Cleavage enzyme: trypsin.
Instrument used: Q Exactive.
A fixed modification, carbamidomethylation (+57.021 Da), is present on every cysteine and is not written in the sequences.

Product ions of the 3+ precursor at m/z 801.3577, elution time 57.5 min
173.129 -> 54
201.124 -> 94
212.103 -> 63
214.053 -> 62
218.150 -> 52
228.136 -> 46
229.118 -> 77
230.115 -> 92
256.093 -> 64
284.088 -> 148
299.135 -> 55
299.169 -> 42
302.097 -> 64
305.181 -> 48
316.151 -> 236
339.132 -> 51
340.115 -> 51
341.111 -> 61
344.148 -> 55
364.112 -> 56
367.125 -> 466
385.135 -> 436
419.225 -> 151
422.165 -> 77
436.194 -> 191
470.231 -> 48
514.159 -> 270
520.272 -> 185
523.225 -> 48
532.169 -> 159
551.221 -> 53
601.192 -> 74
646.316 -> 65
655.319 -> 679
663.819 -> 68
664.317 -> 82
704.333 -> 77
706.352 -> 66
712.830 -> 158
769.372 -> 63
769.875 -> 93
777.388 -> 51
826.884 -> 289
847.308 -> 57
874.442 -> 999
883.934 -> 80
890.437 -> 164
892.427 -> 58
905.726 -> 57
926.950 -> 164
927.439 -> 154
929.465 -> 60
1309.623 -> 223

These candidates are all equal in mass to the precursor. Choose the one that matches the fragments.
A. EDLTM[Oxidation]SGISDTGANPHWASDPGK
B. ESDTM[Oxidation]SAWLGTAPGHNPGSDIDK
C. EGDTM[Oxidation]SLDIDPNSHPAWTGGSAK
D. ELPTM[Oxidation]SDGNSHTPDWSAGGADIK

C - EGDTM[Oxidation]SLDIDPNSHPAWTGGSAK.

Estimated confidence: very strong, 99%
Fragment matches: 218.150 is y2 | 305.181 is y3 | 419.225 is y5 | 520.272 is y6 | 706.352 is y7 | 777.388 is y8 | 874.442 is y9 | 1309.623 is y13 | 655.319 is y13(2+) | 712.830 is y14(2+) | 769.372 is y15(2+) | 826.884 is y16(2+) | 926.950 is y18(2+) | 302.097 is b3 | 201.124 is y2-17 | 646.316 is y13-18(2+) | 284.088 is b3-18 | 385.135 is b4-18 | 532.169 is b5-18 | 847.308 is b8-18 | 212.103 is int PN | 229.118 is int LD | 299.135 is int PNS | 316.151 is int SLD | 344.148 is int DID | 436.194 is int PNSH | 769.875 is y15(2+) 13C